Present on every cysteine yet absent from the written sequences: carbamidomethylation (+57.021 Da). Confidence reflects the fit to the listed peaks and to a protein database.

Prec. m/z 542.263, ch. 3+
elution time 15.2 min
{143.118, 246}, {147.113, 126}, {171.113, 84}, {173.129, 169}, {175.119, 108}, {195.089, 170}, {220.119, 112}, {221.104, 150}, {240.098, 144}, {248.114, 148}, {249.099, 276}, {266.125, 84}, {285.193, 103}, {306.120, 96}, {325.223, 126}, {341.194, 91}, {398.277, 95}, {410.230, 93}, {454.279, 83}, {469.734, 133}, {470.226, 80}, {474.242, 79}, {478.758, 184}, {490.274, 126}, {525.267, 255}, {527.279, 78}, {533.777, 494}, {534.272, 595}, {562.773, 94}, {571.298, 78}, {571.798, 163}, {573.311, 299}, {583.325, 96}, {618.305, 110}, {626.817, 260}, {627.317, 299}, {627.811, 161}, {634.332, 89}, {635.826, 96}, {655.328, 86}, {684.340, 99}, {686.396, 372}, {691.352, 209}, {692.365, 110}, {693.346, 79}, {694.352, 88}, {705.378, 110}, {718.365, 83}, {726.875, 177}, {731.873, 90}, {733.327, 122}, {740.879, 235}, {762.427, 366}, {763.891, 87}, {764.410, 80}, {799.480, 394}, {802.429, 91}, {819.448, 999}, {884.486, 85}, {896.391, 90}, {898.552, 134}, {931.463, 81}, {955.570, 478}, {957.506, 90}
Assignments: [(147.113, "y_1 +K"), (341.194, "y_3 +GH"), (454.279, "y_4 +I"), (583.325, "y_5 +E"), (931.463, "y_8 +GYQ"), (684.340, "y_12^2+"), (694.352, "y_6-NH3"), (240.098, "b_2-H2O"), (733.327, "b_7-H2O"), (896.391, "b_8-H2O")]
Best candidate: EQLGHEGYQEIGHK
Confidence: high
Molecular formula: C70H105N21O24
Calculated monoisotopic mass: 1623.7641 Da
Intensity explained: 9%
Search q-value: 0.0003
Protein: Em-like protein GEA1 (EM1, Q07187)
Residues: 50-63
Protein's organism: Arabidopsis thaliana
Observed mass: 1623.767 Da

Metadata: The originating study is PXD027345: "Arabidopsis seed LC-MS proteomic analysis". The analysed material came from Arabidopsis thaliana. The study follows total protein levels in Arabidopsis seeds at five physiological stages of germination: dry seed and 6, 26, 48 and 72 hours after imbibition, each in three biological replicates. The proteome was compared with total and polysome-associated mRNA from the same extracts to test whether changes in polysome association precede changes in protein abundance. The sample: strain: Columbia-0; material: germinating seeds; genotype: wild type; extract: total protein, chloroform/methanol precipitation, tryptic digest. Protease: trypsin. Instrument = Q Exactive HF; fragmentation = HCD.